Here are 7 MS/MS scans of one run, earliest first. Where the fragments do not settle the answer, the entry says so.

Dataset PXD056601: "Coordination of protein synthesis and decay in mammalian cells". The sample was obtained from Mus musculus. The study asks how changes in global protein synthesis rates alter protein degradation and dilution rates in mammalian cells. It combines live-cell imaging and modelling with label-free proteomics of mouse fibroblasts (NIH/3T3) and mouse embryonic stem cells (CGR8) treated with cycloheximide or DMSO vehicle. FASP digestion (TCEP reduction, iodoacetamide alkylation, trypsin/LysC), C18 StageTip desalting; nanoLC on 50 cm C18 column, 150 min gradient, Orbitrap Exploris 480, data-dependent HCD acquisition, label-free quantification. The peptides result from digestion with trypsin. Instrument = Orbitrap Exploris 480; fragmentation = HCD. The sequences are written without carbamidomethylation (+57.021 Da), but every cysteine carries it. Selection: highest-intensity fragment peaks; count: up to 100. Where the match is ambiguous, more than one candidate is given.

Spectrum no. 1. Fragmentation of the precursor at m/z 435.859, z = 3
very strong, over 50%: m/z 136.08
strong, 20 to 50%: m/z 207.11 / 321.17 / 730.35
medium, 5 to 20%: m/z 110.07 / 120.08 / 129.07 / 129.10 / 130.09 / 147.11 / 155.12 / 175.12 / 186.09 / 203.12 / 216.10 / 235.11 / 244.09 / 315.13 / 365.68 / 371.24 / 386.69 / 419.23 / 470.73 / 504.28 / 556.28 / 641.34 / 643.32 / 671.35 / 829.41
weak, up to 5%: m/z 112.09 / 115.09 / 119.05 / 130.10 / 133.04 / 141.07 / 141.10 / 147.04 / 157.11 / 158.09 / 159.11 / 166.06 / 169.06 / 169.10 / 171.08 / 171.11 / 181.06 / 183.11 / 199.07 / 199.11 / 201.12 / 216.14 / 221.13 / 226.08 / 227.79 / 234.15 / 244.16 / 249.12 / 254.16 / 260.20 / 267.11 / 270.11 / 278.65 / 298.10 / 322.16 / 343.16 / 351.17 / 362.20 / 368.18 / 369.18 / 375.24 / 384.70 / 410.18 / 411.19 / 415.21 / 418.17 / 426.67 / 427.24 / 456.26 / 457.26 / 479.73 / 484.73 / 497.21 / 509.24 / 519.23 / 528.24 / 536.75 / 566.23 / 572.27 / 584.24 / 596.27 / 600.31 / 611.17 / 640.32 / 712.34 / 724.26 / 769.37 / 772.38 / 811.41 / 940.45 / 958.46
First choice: QCTFENQNHK [90%]
Molecular formula: C53H80N18O19S; Source protein: Nucleolar protein 8 (Nol8, Q3UHX0)
Peak annotations:
  147.11 y1
  640.32 y5
  769.37 y6
  509.24 y8 2+
  129.10 y1-H2O
  130.09 y1-NH3
  110.07 Imm-H
  120.08 Imm-F
  133.04 Imm-C(cam)

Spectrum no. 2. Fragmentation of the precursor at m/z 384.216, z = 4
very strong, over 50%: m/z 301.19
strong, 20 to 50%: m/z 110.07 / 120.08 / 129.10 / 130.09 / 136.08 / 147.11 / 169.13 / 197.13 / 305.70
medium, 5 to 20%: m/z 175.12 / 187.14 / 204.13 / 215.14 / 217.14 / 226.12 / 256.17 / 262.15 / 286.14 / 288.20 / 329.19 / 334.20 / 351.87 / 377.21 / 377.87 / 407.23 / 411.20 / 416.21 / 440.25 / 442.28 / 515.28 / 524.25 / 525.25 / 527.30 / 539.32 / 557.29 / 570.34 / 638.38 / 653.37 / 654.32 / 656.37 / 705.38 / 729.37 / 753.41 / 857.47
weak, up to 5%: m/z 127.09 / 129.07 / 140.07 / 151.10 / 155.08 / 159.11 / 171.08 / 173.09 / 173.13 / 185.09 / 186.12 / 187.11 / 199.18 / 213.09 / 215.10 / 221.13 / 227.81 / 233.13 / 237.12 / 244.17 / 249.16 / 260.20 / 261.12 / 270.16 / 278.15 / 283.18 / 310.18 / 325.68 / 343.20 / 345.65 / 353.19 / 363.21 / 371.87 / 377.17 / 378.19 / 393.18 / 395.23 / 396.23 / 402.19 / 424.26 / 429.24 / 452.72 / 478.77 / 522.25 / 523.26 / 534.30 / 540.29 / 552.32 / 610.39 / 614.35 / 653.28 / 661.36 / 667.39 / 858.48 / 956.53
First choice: TVNSIVEFFRPPK [90%]
Molecular formula: C72H112N18O19; Source protein: Intermembrane lipid transfer protein VPS13A (Vps13a, Q5H8C4)
Peak annotations:
  147.11 y1
  244.17 y2
  249.16 y4 2+
  396.23 y6 2+
  407.23 y10 3+
  402.19 b4
  515.28 b5
  614.35 b6
  129.10 y1-H2O
  130.09 y1-NH3
  173.13 a2
  120.08 Imm-F
Probably co-isolated: VPVKDVVDPGK (3+), giving b2 197.13, y2 204.13, y3 301.19, y4 416.21, b6 638.38, y7 729.37, y8 857.47, y9 956.53

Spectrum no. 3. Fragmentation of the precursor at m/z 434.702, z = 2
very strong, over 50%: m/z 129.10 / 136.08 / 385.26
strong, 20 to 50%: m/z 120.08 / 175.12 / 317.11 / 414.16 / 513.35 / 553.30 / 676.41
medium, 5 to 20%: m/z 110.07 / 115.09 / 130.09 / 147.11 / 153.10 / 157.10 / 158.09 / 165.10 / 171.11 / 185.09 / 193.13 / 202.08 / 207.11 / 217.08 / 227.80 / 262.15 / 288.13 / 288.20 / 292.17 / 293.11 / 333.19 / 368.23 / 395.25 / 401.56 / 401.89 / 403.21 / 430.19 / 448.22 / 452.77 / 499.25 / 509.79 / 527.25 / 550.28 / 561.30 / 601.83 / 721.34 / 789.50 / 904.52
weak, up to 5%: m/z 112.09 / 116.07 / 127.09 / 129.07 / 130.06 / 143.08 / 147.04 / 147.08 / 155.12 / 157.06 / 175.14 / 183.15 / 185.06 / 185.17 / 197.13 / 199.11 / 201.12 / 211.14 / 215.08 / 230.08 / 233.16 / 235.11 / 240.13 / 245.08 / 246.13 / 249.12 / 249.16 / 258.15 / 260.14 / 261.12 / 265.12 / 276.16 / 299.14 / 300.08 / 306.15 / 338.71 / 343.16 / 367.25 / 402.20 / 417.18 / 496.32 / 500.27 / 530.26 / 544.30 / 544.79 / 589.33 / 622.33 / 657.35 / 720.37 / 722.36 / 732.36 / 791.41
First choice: FCLDSAR [90%]
Molecular formula: C36H57N11O12S; Source protein: Protein FAM193A (Fam193a, Q8CGI1)
Peak annotations:
  175.12 y1
  333.19 y3
  448.22 y4
  561.30 y5
  721.34 y6
  158.09 y1-NH3
  112.09 Imm-R-NH3
  120.08 Imm-F
Probably co-isolated: TPSNDLYKPLR (3+), giving b2 199.11, y2 288.20, y3 385.26, y4 513.35, y5 676.41, y6 789.50, y7 904.52

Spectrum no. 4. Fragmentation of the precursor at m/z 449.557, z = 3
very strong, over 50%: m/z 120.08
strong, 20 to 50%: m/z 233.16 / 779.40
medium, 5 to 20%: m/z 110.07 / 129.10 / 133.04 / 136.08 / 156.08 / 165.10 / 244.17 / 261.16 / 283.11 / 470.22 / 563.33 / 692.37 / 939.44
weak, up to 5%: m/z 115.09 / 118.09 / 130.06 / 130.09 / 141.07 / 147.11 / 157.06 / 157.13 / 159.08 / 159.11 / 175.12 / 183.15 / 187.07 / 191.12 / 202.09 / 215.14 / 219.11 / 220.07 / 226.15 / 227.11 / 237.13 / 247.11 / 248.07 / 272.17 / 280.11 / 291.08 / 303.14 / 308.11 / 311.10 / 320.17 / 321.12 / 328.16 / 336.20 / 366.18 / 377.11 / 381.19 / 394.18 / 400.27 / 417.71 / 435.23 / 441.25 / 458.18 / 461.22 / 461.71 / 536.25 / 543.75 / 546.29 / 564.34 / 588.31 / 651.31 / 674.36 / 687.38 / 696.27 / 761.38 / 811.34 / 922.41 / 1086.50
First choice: CM[Oxidation]APALAQEALR [45%]; alternatively anything else [55%]
Peak annotations:
  175.12 y1
  687.38 y6
  133.04 a1

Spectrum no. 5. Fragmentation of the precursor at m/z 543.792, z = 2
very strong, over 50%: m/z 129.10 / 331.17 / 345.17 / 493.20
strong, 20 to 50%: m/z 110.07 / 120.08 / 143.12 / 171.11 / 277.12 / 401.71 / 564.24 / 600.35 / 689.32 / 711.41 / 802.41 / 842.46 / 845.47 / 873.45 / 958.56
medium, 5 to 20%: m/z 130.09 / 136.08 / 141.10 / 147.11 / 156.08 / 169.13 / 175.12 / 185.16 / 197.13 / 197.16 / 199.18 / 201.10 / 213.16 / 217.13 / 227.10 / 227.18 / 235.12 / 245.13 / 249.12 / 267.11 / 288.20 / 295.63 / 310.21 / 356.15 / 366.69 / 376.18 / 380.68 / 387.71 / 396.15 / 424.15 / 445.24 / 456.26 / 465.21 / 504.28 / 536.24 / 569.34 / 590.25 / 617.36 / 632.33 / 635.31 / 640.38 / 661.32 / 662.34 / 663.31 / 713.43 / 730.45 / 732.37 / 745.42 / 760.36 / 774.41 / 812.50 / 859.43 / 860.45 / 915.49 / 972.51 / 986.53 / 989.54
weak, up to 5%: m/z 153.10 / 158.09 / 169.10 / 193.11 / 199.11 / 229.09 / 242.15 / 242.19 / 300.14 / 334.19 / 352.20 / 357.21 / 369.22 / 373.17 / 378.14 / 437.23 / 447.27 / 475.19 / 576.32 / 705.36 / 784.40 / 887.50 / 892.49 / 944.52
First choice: FPMAAISPPR [90%]
Molecular formula: C50H79N13O12S; Source protein: Alpha-1,6-mannosyl-glycoprotein 2-beta-N-acetylglucosaminyltransferase (Mgat2, Q921V5)
Peak annotations:
  175.12 y1
  369.22 y3
  456.26 y4
  569.34 y5
  640.38 y6
  711.41 y7
  842.46 y8
  245.13 b2
  158.09 y1-NH3
  352.20 y3-NH3
  217.13 a2
  120.08 Imm-F

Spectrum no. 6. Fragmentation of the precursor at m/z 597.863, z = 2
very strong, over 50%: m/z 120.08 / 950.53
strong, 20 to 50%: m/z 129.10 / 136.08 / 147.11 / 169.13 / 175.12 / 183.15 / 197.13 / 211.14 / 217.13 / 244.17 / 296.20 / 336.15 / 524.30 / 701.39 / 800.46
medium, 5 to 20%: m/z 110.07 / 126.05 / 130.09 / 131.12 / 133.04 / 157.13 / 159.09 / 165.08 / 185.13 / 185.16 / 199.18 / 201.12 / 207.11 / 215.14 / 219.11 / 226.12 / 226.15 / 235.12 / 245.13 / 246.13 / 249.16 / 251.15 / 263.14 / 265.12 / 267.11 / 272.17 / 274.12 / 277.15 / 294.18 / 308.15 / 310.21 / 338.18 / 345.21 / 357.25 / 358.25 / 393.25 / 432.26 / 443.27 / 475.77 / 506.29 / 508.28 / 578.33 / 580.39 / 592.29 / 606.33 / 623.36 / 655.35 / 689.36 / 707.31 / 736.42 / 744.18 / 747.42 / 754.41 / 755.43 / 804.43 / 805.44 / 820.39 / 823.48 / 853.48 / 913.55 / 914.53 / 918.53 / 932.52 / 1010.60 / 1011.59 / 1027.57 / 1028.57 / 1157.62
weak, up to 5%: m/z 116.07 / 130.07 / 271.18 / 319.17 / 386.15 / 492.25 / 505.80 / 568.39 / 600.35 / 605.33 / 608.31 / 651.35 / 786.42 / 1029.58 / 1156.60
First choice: AIPIVGQVLER [90%]
Molecular formula: C54H95N15O15; Source protein: Microsomal triglyceride transfer protein large subunit (Mttp, O08601)
Peak annotations:
  175.12 y1
  701.39 y6
  800.46 y7
  913.55 y8
  1010.60 y9
  505.80 y9 2+
  185.13 b2
  157.13 a2
Probably co-isolated: FPPVVFYTPK (2+), giving y1 147.11, y2 244.17, b2 245.13, y3 345.21, y4 508.28, y5 655.35, y6 754.41, y8 950.53

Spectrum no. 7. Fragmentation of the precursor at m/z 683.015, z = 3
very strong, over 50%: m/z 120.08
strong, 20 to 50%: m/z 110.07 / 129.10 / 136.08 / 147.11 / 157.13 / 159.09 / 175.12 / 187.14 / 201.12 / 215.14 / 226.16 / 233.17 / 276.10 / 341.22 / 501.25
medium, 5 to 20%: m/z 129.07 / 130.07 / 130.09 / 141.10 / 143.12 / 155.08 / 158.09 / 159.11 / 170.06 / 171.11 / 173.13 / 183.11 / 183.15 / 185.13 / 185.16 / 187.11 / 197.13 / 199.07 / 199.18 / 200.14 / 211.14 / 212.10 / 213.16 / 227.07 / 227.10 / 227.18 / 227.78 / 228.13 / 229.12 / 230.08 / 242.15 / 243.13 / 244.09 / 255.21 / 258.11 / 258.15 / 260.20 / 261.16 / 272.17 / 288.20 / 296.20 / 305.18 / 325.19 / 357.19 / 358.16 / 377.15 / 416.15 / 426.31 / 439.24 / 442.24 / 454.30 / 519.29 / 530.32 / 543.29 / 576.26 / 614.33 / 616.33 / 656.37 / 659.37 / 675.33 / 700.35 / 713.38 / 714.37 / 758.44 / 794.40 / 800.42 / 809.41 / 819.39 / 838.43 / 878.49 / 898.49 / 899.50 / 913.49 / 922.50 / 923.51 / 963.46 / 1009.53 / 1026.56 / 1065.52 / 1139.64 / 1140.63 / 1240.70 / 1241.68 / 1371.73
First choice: IFDNWMTIQELLTHGTK [99%]
Molecular formula: C93H143N23O27S; Source protein: E3 ubiquitin-protein ligase PDZRN3 (Pdzrn3, Q69ZS0)
Peak annotations:
  147.11 y1
  305.18 y3
  442.24 y4
  543.29 y5
  656.37 y6
  898.49 y8
  1026.56 y9
  1139.64 y10
  1240.70 y11
  1371.73 y12
  261.16 b2
  129.10 y1-H2O
  130.09 y1-NH3
  1009.53 y9-NH3
  233.17 a2
  377.15 internal-FDN
  416.15 internal-DNW
  110.07 Imm-H
  120.08 Imm-F
  159.09 Imm-W